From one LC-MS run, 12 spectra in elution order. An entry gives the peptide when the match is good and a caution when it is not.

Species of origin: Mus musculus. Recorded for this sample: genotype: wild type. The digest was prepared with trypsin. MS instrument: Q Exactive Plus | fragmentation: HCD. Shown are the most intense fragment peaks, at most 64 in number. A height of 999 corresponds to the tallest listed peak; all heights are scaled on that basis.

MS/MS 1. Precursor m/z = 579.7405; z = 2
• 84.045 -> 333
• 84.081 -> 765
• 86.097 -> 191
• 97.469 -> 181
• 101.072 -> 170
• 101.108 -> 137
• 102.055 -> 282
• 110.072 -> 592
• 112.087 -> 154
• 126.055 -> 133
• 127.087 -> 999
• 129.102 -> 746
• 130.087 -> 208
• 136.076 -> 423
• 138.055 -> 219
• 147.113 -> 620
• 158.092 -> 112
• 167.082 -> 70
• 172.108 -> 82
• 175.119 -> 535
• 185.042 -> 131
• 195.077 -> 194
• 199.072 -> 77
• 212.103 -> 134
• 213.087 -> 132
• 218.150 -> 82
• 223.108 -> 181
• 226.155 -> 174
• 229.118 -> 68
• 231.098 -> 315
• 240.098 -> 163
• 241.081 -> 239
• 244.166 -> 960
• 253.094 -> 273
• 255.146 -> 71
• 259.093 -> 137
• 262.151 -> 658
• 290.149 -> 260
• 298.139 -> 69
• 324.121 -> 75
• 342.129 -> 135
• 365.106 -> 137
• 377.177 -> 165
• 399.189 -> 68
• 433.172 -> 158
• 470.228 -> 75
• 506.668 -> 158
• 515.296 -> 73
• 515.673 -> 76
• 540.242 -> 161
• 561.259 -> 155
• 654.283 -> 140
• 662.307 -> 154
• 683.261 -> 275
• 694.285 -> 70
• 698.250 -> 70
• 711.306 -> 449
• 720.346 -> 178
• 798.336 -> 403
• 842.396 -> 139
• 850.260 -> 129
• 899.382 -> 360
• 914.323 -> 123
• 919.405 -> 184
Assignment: EETSGNYDSR at M+1 (very high)
Molecular formula: C45H68N14O22
Monoisotopic mass: 1156.4633 Da
Backbone bonds with an ion: 8 of 9
From protein: Protein diaphanous homolog 1 (Diaph1, O08808)
Precursor neutral mass: 1157.466 Da (M+1 peak)
Residues whose order the peaks leave open: none
Annotation:
mz,ion
84.045,imm E-H2O
102.055,a1
112.087,imm R-NH3
136.076,imm Y
158.092,y1-NH3
175.119,y1
231.098,a2
241.081,b2-H2O
259.093,b2
262.151,y2
342.129,b3-H2O
377.177,y3
540.242,y4
654.283,y5
694.285,y6-NH3
711.306,y6
798.336,y7
899.382,y8

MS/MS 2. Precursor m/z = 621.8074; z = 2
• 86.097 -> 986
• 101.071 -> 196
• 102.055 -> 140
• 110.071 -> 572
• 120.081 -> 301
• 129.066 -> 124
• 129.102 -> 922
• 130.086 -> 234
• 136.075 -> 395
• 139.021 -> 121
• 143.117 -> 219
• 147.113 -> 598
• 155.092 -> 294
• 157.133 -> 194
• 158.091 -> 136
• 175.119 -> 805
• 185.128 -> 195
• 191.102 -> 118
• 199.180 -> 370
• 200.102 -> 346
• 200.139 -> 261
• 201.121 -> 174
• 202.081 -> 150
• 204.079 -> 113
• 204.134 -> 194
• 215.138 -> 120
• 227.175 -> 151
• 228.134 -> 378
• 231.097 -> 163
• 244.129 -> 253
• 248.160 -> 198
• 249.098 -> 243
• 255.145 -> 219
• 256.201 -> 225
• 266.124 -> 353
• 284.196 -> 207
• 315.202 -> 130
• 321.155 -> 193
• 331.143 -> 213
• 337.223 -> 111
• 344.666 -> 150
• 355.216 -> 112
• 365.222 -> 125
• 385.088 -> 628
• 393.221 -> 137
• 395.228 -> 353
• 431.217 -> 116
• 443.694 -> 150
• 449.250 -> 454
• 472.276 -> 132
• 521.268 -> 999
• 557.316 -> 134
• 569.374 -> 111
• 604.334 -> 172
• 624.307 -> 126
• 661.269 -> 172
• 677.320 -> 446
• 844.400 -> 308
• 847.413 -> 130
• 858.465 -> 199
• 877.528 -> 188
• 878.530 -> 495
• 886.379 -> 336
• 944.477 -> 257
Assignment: SNPPGIPSSGSSR (high)
Molecular formula: C50H83N17O20
Monoisotopic mass: 1241.6000 Da
Error: +0.2 ppm
Backbone bonds with an ion: 4 of 12
Precursor neutral mass: 1241.600 Da
Residues whose order the peaks leave open: S1-N2, P4-I6, P7-S12
Annotation:
mz,ion
86.097,imm L/I
158.091,y1-NH3
175.119,y1
202.081,b2
521.268,y11²⁺
677.320,y7
944.477,y10

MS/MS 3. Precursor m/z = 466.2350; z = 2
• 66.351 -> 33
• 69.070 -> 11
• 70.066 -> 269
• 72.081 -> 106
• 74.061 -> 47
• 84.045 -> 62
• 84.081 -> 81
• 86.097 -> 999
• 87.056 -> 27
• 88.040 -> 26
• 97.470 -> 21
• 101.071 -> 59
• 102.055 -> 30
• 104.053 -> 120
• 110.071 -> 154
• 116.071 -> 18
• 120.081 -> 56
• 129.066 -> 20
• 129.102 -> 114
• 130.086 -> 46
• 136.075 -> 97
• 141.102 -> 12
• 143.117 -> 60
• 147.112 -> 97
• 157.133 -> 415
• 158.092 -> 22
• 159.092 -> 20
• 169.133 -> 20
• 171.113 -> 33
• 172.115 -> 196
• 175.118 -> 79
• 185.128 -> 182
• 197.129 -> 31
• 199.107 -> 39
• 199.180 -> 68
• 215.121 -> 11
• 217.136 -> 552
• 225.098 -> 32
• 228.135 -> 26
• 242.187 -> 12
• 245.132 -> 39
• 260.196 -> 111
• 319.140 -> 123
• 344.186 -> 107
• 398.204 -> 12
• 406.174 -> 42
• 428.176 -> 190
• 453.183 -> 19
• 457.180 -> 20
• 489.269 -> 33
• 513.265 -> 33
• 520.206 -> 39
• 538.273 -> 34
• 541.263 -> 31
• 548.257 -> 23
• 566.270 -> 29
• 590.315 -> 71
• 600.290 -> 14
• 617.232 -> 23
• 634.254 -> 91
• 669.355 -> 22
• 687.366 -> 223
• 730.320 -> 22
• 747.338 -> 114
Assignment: ALLNNSHY (moderate)
Precursor neutral mass: 930.455 Da
Annotation:
mz,ion
86.097,imm L/I
87.056,imm N
110.071,imm H
136.075,imm Y
157.133,a2
185.128,b2
319.140,y2
406.174,y3
453.183,int. NNSH
520.206,y4
617.232,y5-NH3
634.254,y5
730.320,y6-NH3
747.338,y6

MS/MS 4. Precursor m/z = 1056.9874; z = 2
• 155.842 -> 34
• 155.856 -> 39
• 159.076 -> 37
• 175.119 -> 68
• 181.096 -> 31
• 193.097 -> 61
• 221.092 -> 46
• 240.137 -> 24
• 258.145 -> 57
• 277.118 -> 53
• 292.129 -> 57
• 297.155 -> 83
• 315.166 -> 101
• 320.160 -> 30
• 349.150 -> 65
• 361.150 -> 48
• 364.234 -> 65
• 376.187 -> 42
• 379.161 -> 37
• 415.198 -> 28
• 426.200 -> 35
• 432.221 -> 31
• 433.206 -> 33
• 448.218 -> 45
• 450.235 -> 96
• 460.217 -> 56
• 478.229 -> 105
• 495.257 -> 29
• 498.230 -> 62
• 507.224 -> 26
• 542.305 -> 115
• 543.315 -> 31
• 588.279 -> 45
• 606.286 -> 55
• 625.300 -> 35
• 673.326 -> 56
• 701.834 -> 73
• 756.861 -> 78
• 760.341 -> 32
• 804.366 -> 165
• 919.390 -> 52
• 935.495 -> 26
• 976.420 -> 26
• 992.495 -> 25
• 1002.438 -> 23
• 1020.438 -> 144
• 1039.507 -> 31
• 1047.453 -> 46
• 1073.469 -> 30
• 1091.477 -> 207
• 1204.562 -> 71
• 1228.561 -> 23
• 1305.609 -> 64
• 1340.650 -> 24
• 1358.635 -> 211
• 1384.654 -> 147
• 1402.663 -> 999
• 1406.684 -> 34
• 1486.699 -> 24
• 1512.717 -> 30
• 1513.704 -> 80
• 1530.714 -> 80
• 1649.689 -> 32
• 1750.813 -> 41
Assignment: EREAEERM[Oxidation]LPTSESSTSR at M+2 (moderate)
Precursor neutral mass: 2111.960 Da (M+2 peak)
Annotation:
mz,ion
175.119,y1
415.198,b3
432.221,y4-H2O
433.206,y4-NH3
450.235,y4
606.286,y11²⁺
804.366,y14-H2O²⁺
1047.453,b8
1340.650,b11-H2O
1358.635,b11

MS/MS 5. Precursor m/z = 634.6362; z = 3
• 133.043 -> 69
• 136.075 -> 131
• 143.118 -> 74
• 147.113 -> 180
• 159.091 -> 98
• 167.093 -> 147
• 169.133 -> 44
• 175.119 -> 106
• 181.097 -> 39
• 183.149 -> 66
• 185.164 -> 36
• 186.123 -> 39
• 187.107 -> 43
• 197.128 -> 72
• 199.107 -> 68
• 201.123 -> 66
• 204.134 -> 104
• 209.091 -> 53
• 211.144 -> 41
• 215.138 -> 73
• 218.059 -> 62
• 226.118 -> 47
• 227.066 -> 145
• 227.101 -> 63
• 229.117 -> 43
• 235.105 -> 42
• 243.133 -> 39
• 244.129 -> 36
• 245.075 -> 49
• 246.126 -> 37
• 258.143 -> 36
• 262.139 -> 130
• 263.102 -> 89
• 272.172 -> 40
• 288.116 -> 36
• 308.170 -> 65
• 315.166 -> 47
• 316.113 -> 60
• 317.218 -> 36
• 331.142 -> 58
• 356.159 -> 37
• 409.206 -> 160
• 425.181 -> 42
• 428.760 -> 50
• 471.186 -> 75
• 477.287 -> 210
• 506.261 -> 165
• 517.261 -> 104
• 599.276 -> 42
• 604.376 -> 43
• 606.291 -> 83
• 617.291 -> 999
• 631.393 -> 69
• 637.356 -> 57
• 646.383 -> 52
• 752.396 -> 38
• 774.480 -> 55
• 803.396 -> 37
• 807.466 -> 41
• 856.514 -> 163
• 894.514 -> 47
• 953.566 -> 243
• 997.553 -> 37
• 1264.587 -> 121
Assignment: C[Carbamidomethyl]GIIH[Carbamidomethyl]PGEDFLC[Carbamidomethyl]LEGK (very low) or C[Carbamidomethyl]GILH[Carbamidomethyl]PGEDFLC[Carbamidomethyl]LEGK (very low)
The I/L forms fit the peaks equally well.
Precursor neutral mass: 1900.887 Da
Annotation (first sequence):
mz,ion
133.043,a1
147.113,y1
167.093,y3²⁺
186.123,y2-H2O
187.107,y2-NH3
204.134,y2
218.059,b2
315.166,y3-H2O
331.142,b3
606.291,y5
1264.587,y11

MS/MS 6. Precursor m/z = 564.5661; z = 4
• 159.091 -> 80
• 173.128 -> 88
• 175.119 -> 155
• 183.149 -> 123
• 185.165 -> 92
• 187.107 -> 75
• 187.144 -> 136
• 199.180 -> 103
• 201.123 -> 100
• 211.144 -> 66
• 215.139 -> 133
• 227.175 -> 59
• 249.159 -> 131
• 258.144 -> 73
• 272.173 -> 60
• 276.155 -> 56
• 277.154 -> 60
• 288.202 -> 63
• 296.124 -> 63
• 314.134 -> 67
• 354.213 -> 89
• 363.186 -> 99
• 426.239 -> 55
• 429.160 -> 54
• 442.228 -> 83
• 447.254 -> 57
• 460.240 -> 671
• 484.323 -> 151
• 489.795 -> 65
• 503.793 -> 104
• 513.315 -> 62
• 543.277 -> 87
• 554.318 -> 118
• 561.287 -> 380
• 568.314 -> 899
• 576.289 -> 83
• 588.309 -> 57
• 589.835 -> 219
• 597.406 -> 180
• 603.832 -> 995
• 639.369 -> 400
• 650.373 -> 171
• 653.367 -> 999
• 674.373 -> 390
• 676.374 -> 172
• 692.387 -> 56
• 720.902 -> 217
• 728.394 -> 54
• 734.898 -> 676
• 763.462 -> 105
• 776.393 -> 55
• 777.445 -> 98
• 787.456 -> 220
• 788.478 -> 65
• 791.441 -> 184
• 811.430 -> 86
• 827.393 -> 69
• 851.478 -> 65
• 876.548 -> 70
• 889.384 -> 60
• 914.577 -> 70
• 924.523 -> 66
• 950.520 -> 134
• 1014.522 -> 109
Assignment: [Carbamidomethyl]-RREPLPSLEAVYLITPSEK (low) or RRE[Carbamidomethyl]PLPSLEAVYLITPSEK (very low)
These differ only in where the modification sits.
Precursor neutral mass: 2254.235 Da
Annotation (first sequence):
mz,ion
173.128,int. SL-CO
183.149,int. PL-CO
187.144,int. IT-CO
199.180,int. LI-CO
201.123,int. SL
211.144,int. PL
215.139,int. IT
227.175,int. LI
249.159,int. YL-CO
258.144,y2-H2O
276.155,y2
277.154,int. YL
296.124,int. PSE-H2O
314.134,int. PSE
363.186,y3
442.228,y4-H2O
447.254,b7²⁺
460.240,y4
503.793,b8²⁺
543.277,y5-H2O
561.287,y5
568.314,b9²⁺
603.832,b10²⁺
653.367,b11²⁺
674.373,y6
692.387,b5-NH3
734.898,b12²⁺
787.456,y7
791.441,b13²⁺
950.520,y8

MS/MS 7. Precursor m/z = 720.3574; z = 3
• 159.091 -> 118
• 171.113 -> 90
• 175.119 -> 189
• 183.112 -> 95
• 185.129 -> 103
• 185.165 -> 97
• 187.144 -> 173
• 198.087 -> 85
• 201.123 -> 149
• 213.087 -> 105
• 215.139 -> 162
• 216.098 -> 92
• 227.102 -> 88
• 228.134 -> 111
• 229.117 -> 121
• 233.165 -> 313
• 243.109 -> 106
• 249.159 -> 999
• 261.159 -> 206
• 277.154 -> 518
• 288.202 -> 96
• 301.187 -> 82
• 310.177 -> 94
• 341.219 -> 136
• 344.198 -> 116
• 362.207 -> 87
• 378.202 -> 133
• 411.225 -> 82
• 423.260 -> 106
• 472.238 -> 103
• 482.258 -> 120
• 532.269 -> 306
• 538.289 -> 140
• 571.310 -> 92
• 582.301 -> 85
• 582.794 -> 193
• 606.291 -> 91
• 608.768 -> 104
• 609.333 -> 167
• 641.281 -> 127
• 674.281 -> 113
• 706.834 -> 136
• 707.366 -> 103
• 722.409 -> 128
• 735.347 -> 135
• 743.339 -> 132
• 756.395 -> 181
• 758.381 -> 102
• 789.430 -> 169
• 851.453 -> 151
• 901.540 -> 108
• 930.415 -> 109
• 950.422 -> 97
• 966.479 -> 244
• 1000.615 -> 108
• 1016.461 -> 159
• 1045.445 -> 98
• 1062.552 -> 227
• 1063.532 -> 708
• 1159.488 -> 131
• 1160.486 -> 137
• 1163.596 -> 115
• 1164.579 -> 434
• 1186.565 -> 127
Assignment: FLTINTGPEGLC[Carbamidomethyl]IHDGTWK (high)
Molecular formula: C97H147N25O29S
Monoisotopic mass: 2158.0517 Da
Error: -0.6 ppm
Backbone bonds with an ion: 7 of 18
From protein: Saccharopine dehydrogenase-like oxidoreductase (Sccpdh, Q8R127)
Precursor neutral mass: 2158.050 Da
Residues whose order the peaks leave open: F1-L2, I4-T6, P8-E9, G10-L11, C12-H14, D15-K19
Annotation:
mz,ion
159.091,imm W
233.165,a2
261.159,b2
344.198,b3-H2O
362.207,b3
606.291,y5
706.834,y12²⁺
735.347,y13²⁺
1016.461,y8
1186.565,y10

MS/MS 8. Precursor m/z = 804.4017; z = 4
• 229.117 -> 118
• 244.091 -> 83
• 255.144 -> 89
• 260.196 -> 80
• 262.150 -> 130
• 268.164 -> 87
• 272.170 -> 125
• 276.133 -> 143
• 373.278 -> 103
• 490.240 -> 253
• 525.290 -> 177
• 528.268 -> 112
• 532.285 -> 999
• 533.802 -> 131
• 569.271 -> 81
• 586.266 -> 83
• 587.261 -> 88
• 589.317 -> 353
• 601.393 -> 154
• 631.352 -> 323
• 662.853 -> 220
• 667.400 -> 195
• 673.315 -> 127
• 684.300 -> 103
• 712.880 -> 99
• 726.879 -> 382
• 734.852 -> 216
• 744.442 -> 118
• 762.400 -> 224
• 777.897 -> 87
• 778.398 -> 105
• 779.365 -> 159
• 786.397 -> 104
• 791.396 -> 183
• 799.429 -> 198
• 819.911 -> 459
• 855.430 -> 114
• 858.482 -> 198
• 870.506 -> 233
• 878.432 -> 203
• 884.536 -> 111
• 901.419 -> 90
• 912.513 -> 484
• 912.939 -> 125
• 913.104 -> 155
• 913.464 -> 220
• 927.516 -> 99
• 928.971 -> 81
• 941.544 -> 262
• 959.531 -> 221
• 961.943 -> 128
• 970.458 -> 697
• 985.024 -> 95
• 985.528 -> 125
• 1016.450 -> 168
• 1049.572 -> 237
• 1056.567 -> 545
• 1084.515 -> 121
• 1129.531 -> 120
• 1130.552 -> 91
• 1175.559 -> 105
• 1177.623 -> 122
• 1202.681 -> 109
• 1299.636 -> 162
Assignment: unassigned
Precursor neutral mass: 3213.578 Da

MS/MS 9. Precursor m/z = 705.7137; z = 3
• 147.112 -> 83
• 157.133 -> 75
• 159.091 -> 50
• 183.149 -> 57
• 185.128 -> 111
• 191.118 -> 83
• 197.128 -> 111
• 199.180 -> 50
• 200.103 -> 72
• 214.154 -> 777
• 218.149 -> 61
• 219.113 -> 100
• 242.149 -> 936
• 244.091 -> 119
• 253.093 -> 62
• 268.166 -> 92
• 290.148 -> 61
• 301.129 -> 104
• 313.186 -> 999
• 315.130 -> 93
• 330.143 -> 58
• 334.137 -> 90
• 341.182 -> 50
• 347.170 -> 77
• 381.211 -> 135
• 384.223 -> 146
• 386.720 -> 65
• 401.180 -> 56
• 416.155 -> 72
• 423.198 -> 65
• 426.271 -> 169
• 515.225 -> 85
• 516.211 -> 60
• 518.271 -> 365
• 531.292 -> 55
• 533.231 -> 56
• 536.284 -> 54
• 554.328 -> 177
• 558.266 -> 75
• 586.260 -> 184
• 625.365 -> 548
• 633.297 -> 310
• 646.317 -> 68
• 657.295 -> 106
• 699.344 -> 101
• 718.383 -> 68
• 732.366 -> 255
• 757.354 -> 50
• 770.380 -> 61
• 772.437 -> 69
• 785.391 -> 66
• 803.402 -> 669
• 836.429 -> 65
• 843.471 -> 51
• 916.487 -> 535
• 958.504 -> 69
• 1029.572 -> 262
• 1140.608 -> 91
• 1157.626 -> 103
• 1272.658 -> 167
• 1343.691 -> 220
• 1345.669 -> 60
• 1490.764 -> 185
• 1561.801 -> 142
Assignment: [Carbamidomethyl]-IAALQAFADQLIAVDHYAK (moderate)
Precursor neutral mass: 2114.119 Da
Annotation:
mz,ion
147.112,y1
157.133,int. AL-CO
185.128,int. AL
191.118,int. AF-CO
200.103,int. QA
214.154,a2
218.149,y2
219.113,int. AF
242.149,b2
244.091,int. DQ
253.093,int. DH
290.148,int. AFA
301.129,int. HY
313.186,b3
315.130,int. ADQ
334.137,int. FAD
347.170,int. QAF
381.211,y3
384.223,int. AALQ
416.155,int. DHY
423.198,int. AVDH
426.271,b4
515.225,int. VDHY
518.271,y4
554.328,b5
625.365,b6
633.297,y5
732.366,y6
772.437,b7
785.391,y7-H2O
803.402,y7
836.429,y15-H2O²⁺
843.471,b8
916.487,y8
958.504,b9
1029.572,y9
1140.608,y10-NH3
1157.626,y10
1272.658,y11
1343.691,y12
1490.764,y13
1561.801,y14

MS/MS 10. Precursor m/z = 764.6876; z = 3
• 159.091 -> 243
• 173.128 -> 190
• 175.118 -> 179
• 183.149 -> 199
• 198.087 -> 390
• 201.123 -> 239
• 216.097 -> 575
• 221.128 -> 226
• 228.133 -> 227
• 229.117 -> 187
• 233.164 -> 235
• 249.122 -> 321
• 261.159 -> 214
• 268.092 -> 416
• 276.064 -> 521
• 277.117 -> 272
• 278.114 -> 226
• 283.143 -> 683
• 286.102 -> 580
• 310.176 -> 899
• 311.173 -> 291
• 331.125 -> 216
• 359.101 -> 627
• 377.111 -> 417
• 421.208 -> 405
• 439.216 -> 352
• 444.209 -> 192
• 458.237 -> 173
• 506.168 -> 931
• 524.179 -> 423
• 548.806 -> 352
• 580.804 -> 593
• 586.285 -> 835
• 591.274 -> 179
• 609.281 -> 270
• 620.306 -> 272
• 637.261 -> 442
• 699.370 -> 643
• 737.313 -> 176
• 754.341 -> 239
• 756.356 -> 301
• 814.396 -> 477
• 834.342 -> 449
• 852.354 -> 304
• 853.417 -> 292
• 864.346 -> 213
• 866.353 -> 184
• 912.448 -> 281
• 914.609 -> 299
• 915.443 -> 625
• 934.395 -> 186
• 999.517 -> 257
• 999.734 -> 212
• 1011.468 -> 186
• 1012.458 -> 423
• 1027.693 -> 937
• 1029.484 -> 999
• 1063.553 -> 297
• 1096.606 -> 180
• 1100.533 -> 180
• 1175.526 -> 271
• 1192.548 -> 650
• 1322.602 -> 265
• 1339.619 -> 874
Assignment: N[Deamidated]C[Carbamidomethyl]TFINTVFYNTDLFEYK at M+2 (high)
Molecular formula: C106H148N22O33S
Monoisotopic mass: 2289.0300 Da
Backbone bonds with an ion: 14 of 17
From protein: Synaptic vesicle glycoprotein 2A (Sv2a, Q9JIS5)
Precursor neutral mass: 2291.041 Da (M+2 peak)
Residues whose order the peaks leave open: N1-C2, N6-T7, Y17-K18
Annotation:
mz,ion
173.128,int. TV-CO
198.087,int. NT-H2O
201.123,int. TV
216.097,int. NT
221.128,int. TF-CO
228.133,int. IN
229.117,int. DL
233.164,int. FI-CO
249.122,int. TF
261.159,int. FI
276.064,b2
277.117,int. FE
278.114,int. YN
310.176,y2
331.125,int. NTD
359.101,b3-H2O
377.111,b3
421.208,y3-H2O
439.216,y3
444.209,int. NTDL
506.168,b4-H2O
524.179,b4
586.285,y4
637.261,b5
699.370,y5
814.396,y6
834.342,b7-H2O
852.354,b7
915.443,y7
934.395,b8-NH3
1011.468,y8-H2O
1012.458,y8-NH3
1029.484,y8
1175.526,y9-NH3
1192.548,y9
1339.619,y10

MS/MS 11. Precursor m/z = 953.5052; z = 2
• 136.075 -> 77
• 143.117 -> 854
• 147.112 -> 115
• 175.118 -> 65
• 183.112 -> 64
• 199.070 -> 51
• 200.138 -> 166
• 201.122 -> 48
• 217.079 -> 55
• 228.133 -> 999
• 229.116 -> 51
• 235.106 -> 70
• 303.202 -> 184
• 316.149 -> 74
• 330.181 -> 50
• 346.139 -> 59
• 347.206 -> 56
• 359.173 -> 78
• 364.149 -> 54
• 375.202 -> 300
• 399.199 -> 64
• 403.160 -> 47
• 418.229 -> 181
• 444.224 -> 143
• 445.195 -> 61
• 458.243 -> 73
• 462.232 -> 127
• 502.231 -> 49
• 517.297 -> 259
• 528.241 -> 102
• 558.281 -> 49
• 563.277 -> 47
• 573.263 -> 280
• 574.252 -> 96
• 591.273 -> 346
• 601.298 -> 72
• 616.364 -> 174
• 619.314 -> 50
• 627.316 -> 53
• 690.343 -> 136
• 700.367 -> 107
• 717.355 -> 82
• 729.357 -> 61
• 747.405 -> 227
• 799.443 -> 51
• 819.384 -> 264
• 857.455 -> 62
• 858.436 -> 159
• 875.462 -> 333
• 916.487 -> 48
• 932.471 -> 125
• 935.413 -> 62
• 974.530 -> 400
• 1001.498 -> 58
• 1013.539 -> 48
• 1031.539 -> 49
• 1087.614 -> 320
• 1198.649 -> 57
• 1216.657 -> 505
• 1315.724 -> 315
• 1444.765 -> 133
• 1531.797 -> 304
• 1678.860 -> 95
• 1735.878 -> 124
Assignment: [Carbamidomethyl]-LGFSEVELVQMVVDGVK (high)
Molecular formula: C85H140N20O27S
Monoisotopic mass: 1904.9918 Da
Error: +2.1 ppm
Backbone bonds with an ion: 15 of 16
From protein: Creatine kinase B-type (Ckb, Q04447)
Precursor neutral mass: 1904.996 Da
Residues whose order the peaks leave open: G15-V16
Annotation:
mz,ion
143.117,a1
147.112,y1
199.070,int. SE-H2O
200.138,a2
201.122,int. EV-CO
217.079,int. SE
228.133,b2
229.116,int. EV
235.106,int. FS
303.202,y3
316.149,int. SEV
330.181,int. MVV
346.139,int. FSE-H2O
347.206,a3
359.173,int. VQM
364.149,int. FSE
375.202,b3
418.229,y4
444.224,b4-H2O
458.243,int. VQMV
462.232,b4
517.297,y5
563.277,a5
573.263,b5-H2O
591.273,b5
616.364,y6
690.343,b6
747.405,y7
819.384,b7
857.455,y8-H2O
858.436,y8-NH3
875.462,y8
932.471,b8
974.530,y9
1031.539,b9
1087.614,y10
1198.649,y11-H2O
1216.657,y11
1315.724,y12
1444.765,y13
1531.797,y14
1678.860,y15
1735.878,y16

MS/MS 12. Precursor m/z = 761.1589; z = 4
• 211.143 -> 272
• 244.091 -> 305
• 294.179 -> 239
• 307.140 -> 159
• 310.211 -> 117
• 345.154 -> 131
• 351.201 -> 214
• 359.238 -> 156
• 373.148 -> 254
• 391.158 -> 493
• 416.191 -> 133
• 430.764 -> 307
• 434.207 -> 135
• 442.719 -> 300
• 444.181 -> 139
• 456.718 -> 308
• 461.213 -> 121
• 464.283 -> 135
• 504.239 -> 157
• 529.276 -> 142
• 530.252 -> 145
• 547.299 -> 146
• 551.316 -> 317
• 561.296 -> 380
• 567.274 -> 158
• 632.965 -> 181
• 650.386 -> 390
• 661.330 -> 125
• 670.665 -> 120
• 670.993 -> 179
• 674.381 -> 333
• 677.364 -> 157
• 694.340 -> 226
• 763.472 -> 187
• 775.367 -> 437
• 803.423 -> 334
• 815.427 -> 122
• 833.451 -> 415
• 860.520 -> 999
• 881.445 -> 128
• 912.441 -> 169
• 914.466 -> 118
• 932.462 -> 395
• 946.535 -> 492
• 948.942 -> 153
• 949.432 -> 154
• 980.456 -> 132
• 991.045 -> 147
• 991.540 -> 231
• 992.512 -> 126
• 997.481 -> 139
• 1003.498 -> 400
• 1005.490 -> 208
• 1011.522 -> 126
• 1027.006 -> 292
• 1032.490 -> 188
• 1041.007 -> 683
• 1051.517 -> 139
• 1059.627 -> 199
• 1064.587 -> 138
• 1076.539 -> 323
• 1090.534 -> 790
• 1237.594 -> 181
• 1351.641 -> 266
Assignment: EDRFLNHFANYRWFLAVPLVSLGFK at M+2 (very high)
Molecular formula: C147H211N37O34
Monoisotopic mass: 3038.5919 Da
Backbone bonds with an ion: 14 of 24
From protein: NADH dehydrogenase [ubiquinone] 1 alpha subcomplex subunit 9, mitochondrial (Ndufa9, Q9DC69)
Precursor neutral mass: 3040.606 Da (M+2 peak)
Residues whose order the peaks leave open: E1-L5, A9-F14, F24-K25
Annotation:
mz,ion
211.143,int. PL
294.179,y2
310.211,int. VPL
351.201,y3
430.764,y8²⁺
456.718,b7²⁺
464.283,y4
530.252,b8²⁺
551.316,y5
632.965,b14³⁺
650.386,y6
661.330,b5
670.665,b15³⁺
694.340,b16³⁺
763.472,y7
775.367,b6
860.520,y8
912.441,b7
946.535,y16-H2O²⁺
948.942,b14²⁺
991.045,y17²⁺
991.540,y17²⁺ isotope
1005.490,b15²⁺
1032.490,b16-NH3²⁺
1041.007,b16²⁺
1064.587,y18²⁺
1090.534,b17²⁺